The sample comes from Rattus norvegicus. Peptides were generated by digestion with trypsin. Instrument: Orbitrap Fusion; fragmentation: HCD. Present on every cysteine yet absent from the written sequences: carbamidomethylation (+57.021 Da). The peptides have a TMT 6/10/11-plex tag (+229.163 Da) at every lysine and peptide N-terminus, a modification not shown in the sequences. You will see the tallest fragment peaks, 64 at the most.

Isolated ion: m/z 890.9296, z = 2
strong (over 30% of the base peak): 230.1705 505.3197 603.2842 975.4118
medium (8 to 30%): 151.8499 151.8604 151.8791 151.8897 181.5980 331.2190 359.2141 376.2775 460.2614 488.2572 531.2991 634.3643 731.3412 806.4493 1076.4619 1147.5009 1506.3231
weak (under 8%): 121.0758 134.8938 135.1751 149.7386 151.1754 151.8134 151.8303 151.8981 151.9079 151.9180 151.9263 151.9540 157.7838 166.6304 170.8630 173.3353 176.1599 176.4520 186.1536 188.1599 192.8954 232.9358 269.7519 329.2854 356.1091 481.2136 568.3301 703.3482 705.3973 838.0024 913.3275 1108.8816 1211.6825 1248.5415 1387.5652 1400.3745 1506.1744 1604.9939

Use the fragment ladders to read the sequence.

Precursor neutral mass is 1779.845 Da (m/z 890.9296, charge state 2+).

y ladder, read from the C-terminal end, beginning with water plus a proton (19.018):
y1 376.2775: +357.2597 = K(+229.16)
y2 505.3197: +129.0422 = E
y3 634.3643: +129.0446 = E
y4 705.3973: +71.0330 = A
y5 806.4493: +101.0520 = T
Last y ion to whole peptide (MH+): 974.40 = a gap (residues unknown)

b series, reading in from the N-terminus, initial value a proton (1.007):
b1 359.2141: +358.2068 = E with the terminal +229.16
b2 488.2572: +129.0431 = E
b3 603.2842: +115.0270 = D
b4 731.3412: +128.0570 = Q
b6 975.4118: +244.0706 = a gap that may be D + E, or M(+15.99) + P (this step gives no order)
b7 1076.4619: +101.0501 = T
b8 1147.5009: +71.0390 = A
From the final b ion to the whole peptide (MH+ minus water): 615.34 = a gap (residues unknown)

Together the steps give EEDQ{244.0706}TAEEK, with each open stretch written as its mass.

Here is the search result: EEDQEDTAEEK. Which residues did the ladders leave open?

244.0706 Da is ED, whose residues add up to 244.070.
Peptide mass: 1779.842 Da (calculated).

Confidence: 0.99
Assignments: {"cleaved tag": 230.1705, "b3": 603.2842, "b6": 975.4118, "y2": 505.3197, "y1": 376.2775, "y5": 806.4493, "b1": 359.2141, "a1": 331.2190, "b2": 488.2572, "a2": 460.2614, "b4": 731.3412, "b7": 1076.4619, "y3": 634.3643, "b8": 1147.5009, "a4": 703.3482, "b10-18": 1387.5652, "y4": 705.3973}